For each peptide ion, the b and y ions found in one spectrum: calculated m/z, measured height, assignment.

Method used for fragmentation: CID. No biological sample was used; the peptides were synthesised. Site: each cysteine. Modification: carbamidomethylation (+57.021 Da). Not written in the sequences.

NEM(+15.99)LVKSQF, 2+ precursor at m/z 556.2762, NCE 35
[166.09]=0.095 [y1]
[244.09]=0.111 [b2]
[294.14]=0.079 [y2]
[304.67]=0.016 [y5++]
[366.19]=0.016 [b6++]
[381.18]=0.159 [y3]
[391.13]=0.413 [b3]
[409.71]=0.048 [b7++]
[434.73]=0.048 [y7++]
[473.74]=1.000 [b8++]
[499.25]=0.095 [y8++]
[504.21]=0.238 [b4]
[509.27]=0.683 [y4]
[603.28]=0.762 [b5]
[608.34]=0.238 [y5]
[721.42]=0.190 [y6]
[731.38]=0.095 [b6]
[818.41]=0.127 [b7]
[868.46]=0.270 [y7]
[946.47]=0.190 [b8]

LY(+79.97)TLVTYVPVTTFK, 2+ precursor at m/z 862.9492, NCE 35
[357.12]=0.090 [b2]
[395.23]=0.020 [y3]
[458.17]=0.100 [b3]
[496.28]=0.040 [y4]
[571.25]=0.130 [b4]
[595.34]=0.010 [y5]
[670.32]=0.280 [b5]
[692.40]=0.750 [y6]
[771.37]=0.100 [b6]
[791.47]=0.320 [y7]
[806.41]=0.010 [y13++]
[934.43]=0.120 [b7]
[954.53]=0.340 [y8]
[1033.50]=0.300 [b8]
[1055.58]=1.000 [y9]
[1154.65]=0.210 [y10]
[1229.62]=0.030 [b10]
[1267.73]=0.060 [y11]
[1368.78]=0.070 [y12]

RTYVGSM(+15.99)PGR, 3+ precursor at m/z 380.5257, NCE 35
[165.10]=0.120 [y3++]
[238.62]=0.120 [y4++]
[260.65]=0.040 [b4++]
[282.13]=0.160 [y5++]
[289.16]=0.080 [b5++]
[310.64]=0.160 [y6++]
[329.19]=1.000 [y3]
[332.67]=0.120 [b6++]
[360.18]=0.160 [y7++]
[406.19]=0.360 [b7++]
[421.22]=0.240 [b3]
[476.23]=0.200 [y4]
[520.29]=0.280 [b4]
[563.26]=0.040 [y5]
[577.31]=0.200 [b5]
[620.28]=0.120 [y6]
[664.34]=0.080 [b6]

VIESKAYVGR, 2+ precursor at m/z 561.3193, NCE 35
[175.12]=0.250 [y1]
[213.16]=0.389 [b2]
[232.14]=0.167 [y2]
[283.16]=0.056 [y5++]
[314.69]=0.111 [b6++]
[331.21]=0.250 [y3]
[342.20]=0.194 [b3]
[347.21]=0.111 [y6++]
[390.72]=0.333 [y7++]
[396.22]=0.028 [b7++]
[429.23]=0.250 [b4]
[445.75]=0.167 [b8++]
[455.24]=1.000 [y8++]
[474.26]=0.278 [b9++]
[494.27]=0.694 [y4]
[511.79]=0.917 [y9++]
[565.31]=0.111 [y5]
[628.37]=0.194 [b6]
[693.40]=0.556 [y6]
[780.44]=0.778 [y7]
[791.43]=0.167 [b7]
[890.50]=0.083 [b8]
[909.48]=0.889 [y8]
[947.52]=0.222 [b9]

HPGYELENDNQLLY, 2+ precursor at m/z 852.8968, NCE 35
[295.17]=0.020 [y2]
[584.25]=0.020 [b5]
[649.28]=0.030 [b11++]
[650.35]=0.010 [y5]
[697.33]=0.160 [b6]
[705.82]=0.160 [b12++]
[762.36]=1.000 [b13++]
[826.37]=0.030 [b7]
[940.42]=0.010 [b8]
[1297.54]=0.030 [b11]
[1410.63]=0.080 [b12]

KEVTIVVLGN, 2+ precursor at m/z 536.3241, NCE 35
[190.08]=0.180 [y2]
[258.14]=0.020 [b2]
[286.18]=0.040 [b5++]
[303.17]=0.520 [y3]
[357.21]=0.090 [b3]
[385.24]=0.060 [b7++]
[402.23]=0.430 [y4]
[441.79]=0.100 [b8++]
[458.26]=0.050 [b4]
[470.30]=0.150 [b9++]
[501.30]=0.600 [y5]
[571.34]=0.640 [b5]
[614.39]=0.060 [y6]
[670.41]=0.600 [b6]
[715.43]=0.090 [y7]
[769.48]=1.000 [b7]
[814.50]=0.020 [y8]
[882.57]=0.580 [b8]
[939.59]=0.330 [b9]
[943.55]=0.010 [y9]

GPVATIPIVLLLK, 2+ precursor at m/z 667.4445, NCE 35
[254.15]=0.050 [b3]
[325.19]=0.070 [b4]
[373.28]=0.020 [y3]
[398.29]=0.010 [y7++]
[426.23]=0.060 [b5]
[486.36]=0.020 [y4]
[539.32]=0.250 [b6]
[638.93]=0.020 [y12++]
[795.57]=1.000 [y7]
[848.52]=0.020 [b9]
[908.65]=0.250 [y8]
[961.61]=0.010 [b10]
[1009.70]=0.380 [y9]
[1074.69]=0.020 [b11]
[1080.74]=0.250 [y10]
[1179.81]=0.040 [y11]